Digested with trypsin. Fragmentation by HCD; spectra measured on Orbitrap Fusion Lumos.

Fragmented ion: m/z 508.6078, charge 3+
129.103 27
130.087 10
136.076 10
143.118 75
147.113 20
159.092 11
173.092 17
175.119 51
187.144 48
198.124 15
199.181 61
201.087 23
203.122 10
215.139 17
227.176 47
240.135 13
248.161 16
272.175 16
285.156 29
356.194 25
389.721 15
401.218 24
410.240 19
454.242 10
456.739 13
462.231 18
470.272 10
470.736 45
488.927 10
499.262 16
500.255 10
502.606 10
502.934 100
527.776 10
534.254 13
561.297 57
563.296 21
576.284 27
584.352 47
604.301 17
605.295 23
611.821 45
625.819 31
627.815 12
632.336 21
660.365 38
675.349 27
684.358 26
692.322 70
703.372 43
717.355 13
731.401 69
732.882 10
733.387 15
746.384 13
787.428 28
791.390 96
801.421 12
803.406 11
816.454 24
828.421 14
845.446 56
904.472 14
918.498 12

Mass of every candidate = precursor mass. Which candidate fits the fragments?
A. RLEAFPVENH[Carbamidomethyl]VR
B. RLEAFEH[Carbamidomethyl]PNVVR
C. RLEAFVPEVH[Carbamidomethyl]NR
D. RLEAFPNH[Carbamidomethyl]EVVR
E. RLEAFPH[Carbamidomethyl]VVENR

Pick B, RLEAFEH[Carbamidomethyl]PNVVR. Matches (b and y ions) = 9 for A, 14 for B, 8 for C, 11 for D and 8 for E.

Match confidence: 90%
Labelled peaks:
ion	m/z
y1	175.119
y5	584.352
y6++	389.721
y7++	454.242
y8++	527.776
y9++	563.296
y10++	627.815
y11++	684.358
b4	470.272
b6	746.384
b7++	470.736
b9++	576.284
b10++	625.819
b11++	675.349
prec-H2O+++	502.606
prec-NH3+++	502.934
int. PNVV	410.240